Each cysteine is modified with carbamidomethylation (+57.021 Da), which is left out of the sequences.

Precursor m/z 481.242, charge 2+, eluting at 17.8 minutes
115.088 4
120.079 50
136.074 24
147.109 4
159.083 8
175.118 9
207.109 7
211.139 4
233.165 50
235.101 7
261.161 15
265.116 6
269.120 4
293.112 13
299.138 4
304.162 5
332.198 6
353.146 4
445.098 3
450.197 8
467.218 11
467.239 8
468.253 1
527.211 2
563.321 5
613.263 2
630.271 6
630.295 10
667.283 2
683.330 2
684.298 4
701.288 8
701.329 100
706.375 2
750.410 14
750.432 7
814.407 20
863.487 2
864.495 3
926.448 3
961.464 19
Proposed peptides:
#1 FLAYYER, probability 0.99
Modified residues: none
Molecular formula: C47H64N10O12
Backbone bonds with an ion: 6 of 6
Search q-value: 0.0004
Interpreted peaks:
120.079	Imm-F
136.074	Imm-Y
175.118	y1
233.165	a2
261.161	b2
293.112	internal-YE
304.162	y2
332.198	b3
450.197	y3-NH3
467.218	y3
527.211	internal-AYYE
613.263	y4-NH3
630.295	y4
684.298	y5-NH3
701.329	y5
814.407	y6

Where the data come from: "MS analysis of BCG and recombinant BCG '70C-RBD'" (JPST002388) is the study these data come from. Conditions of this sample: organism: Mycobacterium bovis BCG; medium: Sauton medium; extract: SDS-PAGE gel band, in-gel trypsin digest. The peptides result from digestion with trypsin. Which instrument? TripleTOF 5600.